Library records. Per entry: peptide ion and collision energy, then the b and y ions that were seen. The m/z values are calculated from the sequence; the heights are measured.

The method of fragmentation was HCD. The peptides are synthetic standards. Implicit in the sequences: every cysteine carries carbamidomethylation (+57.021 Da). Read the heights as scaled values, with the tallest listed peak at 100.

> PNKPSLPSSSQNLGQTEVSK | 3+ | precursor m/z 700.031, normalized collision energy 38
```
147.113 = 24 y1
212.103 = 51 b2
234.145 = 52 y2
333.213 = 34 y3
340.198 = 48 b3
437.251 = 6 b4
462.256 = 17 y4
524.283 = 7 b5
562.291 = 2 b11(2+)
563.304 = 32 y5
637.367 = 46 b6
691.362 = 10 y6
731.363 = 11 y14(2+)
748.384 = 100 y7
821.452 = 3 b8
861.468 = 32 y8
908.484 = 5 b9
975.511 = 31 y9
995.516 = 6 b10
1103.569 = 3 y10
1123.574 = 2 b11
1190.601 = 3 y11
1237.617 = 5 b12
1277.633 = 2 y12
1364.665 = 2 y13
1461.718 = 2 y14
```

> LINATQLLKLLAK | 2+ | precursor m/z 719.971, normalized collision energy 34
```
147.113 = 40 y1
218.150 = 49 y2
227.175 = 66 b2
331.234 = 25 y3
341.218 = 64 b3
412.255 = 18 b4
444.318 = 26 y4
463.823 = 2 y8(2+)
513.303 = 7 b5
514.347 = 16 y9(2+)
549.866 = 14 y10(2+)
554.858 = 7 b10(2+)
572.413 = 31 y5
606.887 = 100 y11(2+)
641.362 = 20 b6
663.429 = 35 y12(2+)
685.497 = 30 y6
754.446 = 12 b7
798.581 = 33 y7
867.530 = 9 b8
926.640 = 35 y8
995.625 = 19 b9
1027.687 = 66 y9
1098.724 = 36 y10
1108.709 = 20 b10
1212.767 = 87 y11
1221.793 = 10 b11
1292.830 = 3 b12
1325.851 = 3 y12
```

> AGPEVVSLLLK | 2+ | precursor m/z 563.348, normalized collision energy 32
```
129.066 = 3 b2
147.113 = 14 y1
226.119 = 4 b3
260.197 = 8 y2
355.161 = 7 b4
373.281 = 5 y3
454.230 = 3 b5
486.365 = 2 y4
499.318 = 100 y9(2+)
527.829 = 6 y10(2+)
573.397 = 20 y5
672.465 = 46 y6
771.534 = 47 y7
900.576 = 24 y8
997.629 = 5 y9
```

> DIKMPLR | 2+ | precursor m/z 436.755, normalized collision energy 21
```
175.119 = 5 y1
229.118 = 10 b2
322.699 = 91 y5(2+)
357.213 = 4 b3
379.241 = 100 y6(2+)
385.256 = 38 y3
488.254 = 12 b4
516.296 = 66 y4
644.391 = 54 y5
698.391 = 2 b6
```

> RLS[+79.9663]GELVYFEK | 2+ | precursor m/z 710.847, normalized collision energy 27
```
147.113 = 67 y1
270.192 = 35 b2
276.155 = 64 y2
418.207 = 10 b7(2+)
423.224 = 90 y3
437.191 = 7 b3
499.739 = 5 b8(2+)
586.287 = 82 y4
623.255 = 15 b5
685.356 = 15 y5
736.339 = 29 b6
798.440 = 17 y6
835.407 = 100 b7
984.504 = 45 y8
998.471 = 89 b8
1145.539 = 34 b9
1151.502 = 18 y9
1274.582 = 48 b10
```

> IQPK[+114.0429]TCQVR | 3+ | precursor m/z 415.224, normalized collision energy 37
```
175.119 = 35 y1
242.150 = 15 b2
274.187 = 14 y2
402.246 = 14 y3
453.235 = 2 y6(2+)
501.761 = 29 y7(2+)
562.277 = 36 y4
663.324 = 100 y5
905.462 = 48 y6
```

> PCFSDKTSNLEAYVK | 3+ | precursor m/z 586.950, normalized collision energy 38
```
147.113 = 100 y1
246.181 = 66 y2
258.091 = 91 b2
405.159 = 21 b3
409.245 = 32 y3
462.200 = 5 b8(2+)
480.282 = 48 y4
492.191 = 10 b4
519.221 = 6 b9(2+)
575.763 = 4 b10(2+)
576.817 = 4 y10(2+)
607.218 = 36 b5
609.324 = 29 y5
640.285 = 8 b11(2+)
675.803 = 5 b12(2+)
677.846 = 8 y12(2+)
722.408 = 21 y6
735.313 = 8 b6
751.380 = 9 y13(2+)
831.396 = 8 y14(2+)
836.451 = 14 y7
923.483 = 28 y8
1024.531 = 28 y9
1037.436 = 5 b9
1152.626 = 4 y10
1267.653 = 3 y11
1279.562 = 4 b11
1354.685 = 4 y12
```

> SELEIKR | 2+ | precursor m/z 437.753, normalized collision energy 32
```
175.119 = 25 y1
217.082 = 57 b2
273.174 = 2 y4(2+)
303.214 = 13 y2
329.716 = 29 y5(2+)
330.166 = 6 b3
394.237 = 5 y6(2+)
416.298 = 40 y3
459.209 = 4 b4
545.341 = 74 y4
658.425 = 100 y5
787.467 = 7 y6
```

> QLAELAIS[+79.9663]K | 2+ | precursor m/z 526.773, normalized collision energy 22
```
147.113 = 15 y1
242.150 = 53 b2
313.187 = 11 b3
314.111 = 44 y2
370.683 = 6 y6(2+)
406.202 = 35 y7(2+)
427.195 = 17 y3
442.230 = 19 b4
498.232 = 87 y4
611.316 = 81 y5
740.359 = 26 y6
811.396 = 100 y7
924.480 = 8 y8
```

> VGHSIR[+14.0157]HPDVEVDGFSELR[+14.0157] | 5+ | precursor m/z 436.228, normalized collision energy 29
```
189.135 = 18 y1
259.650 = 6 y4(2+)
294.156 = 3 b3
302.219 = 52 y2
333.184 = 1 y5(2+)
338.514 = 10 b9(3+)
371.537 = 3 b10(3+)
401.228 = 7 b7(2+)
414.551 = 8 b11(3+)
431.261 = 35 y3
485.916 = 2 b13(3+)
494.272 = 2 b5
507.267 = 48 b9(2+)
518.293 = 74 y4
556.802 = 26 b10(2+)
621.323 = 100 b11(2+)
664.389 = 3 b6
665.362 = 2 y5
670.857 = 13 b12(2+)
728.371 = 7 b13(2+)
756.881 = 12 b14(2+)
801.448 = 12 b7
```

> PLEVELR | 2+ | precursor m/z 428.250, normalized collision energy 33
```
175.119 = 18 y1
211.144 = 24 b2
288.203 = 35 y2
340.187 = 9 b3
417.246 = 9 y3
439.255 = 2 b4
516.314 = 32 y4
568.298 = 1 b5
645.357 = 100 y5
758.441 = 73 y6
```